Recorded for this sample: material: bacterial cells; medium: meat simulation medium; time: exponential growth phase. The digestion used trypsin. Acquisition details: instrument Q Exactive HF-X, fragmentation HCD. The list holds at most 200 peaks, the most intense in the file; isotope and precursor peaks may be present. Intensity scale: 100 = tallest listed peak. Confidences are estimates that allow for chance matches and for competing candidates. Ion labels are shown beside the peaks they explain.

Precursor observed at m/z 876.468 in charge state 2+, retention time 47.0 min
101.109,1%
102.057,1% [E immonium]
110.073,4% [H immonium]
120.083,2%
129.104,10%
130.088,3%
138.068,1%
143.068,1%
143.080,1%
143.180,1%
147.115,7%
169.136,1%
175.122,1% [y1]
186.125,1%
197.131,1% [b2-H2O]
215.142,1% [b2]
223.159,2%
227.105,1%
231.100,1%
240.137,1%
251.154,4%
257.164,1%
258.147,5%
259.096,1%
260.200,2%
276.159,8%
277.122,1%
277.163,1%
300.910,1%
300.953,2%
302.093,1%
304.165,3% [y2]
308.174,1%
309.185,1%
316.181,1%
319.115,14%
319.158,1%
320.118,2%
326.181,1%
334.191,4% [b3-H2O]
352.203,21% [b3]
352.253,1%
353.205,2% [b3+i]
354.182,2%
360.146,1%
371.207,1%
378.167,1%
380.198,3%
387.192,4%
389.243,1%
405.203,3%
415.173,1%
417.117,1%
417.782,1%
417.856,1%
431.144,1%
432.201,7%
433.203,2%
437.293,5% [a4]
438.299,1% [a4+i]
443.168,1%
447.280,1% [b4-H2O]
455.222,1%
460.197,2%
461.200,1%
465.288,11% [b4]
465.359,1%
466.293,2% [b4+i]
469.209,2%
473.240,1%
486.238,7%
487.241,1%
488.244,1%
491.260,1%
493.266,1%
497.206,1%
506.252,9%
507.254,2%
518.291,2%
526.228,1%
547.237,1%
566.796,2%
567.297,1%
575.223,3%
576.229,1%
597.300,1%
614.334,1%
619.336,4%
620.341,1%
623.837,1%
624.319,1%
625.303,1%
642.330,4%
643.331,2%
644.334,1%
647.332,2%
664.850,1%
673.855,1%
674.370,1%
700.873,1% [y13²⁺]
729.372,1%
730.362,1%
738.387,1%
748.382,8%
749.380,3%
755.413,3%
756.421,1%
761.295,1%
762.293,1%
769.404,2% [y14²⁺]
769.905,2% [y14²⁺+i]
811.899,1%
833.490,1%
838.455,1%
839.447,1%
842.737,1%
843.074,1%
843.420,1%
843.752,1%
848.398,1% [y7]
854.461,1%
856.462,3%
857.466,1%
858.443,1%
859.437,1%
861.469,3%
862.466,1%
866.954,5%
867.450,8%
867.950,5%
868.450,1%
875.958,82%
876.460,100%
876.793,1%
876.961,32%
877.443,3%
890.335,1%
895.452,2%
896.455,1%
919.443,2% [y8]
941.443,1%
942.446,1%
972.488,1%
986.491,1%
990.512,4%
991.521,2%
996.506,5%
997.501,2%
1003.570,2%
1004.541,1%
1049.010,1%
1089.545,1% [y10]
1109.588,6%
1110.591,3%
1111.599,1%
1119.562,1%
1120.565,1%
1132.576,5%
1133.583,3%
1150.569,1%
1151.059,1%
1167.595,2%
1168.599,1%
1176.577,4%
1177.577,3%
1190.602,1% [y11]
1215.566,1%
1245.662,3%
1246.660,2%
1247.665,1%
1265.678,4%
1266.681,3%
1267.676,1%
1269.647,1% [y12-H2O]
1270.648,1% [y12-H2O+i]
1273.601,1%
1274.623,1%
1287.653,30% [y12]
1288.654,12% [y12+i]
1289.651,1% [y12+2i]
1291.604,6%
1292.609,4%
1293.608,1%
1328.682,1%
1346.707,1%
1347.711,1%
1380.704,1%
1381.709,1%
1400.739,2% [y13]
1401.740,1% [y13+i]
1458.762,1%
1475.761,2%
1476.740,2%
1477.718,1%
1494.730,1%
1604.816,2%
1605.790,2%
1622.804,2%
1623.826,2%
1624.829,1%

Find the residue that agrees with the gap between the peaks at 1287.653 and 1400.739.
Between the peaks lies a gap of 113.086, matching leucine or isoleucine (L/I), for which the residue mass is 113.084.

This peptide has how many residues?
The peptide is 16 residues long.

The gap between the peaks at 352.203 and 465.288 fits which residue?
The observed gap, 113.085, agrees with the residue mass of leucine or isoleucine (L/I), 113.084.

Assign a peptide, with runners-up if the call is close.
LTHLPTGIAVAMQDER
Certainty: probable
Other possibilities: -
Looks chimeric with: KGANDGVLTFEITEEK, 2+, precursor 875.95. Ions: y1 147.115, b2 186.125, b3 257.164, y2 276.159, b4 371.207, y3 405.203, b5 486.238, y4 506.252, y5 619.336, b7 642.330, y6 748.382, b8 755.413, b9 856.462, y7 895.452, y8 996.506, y9 1109.588, b11 1132.576, b12 1245.662, y11 1265.678, b13 1346.707, y12 1380.704, b14 1475.761, y15 1622.804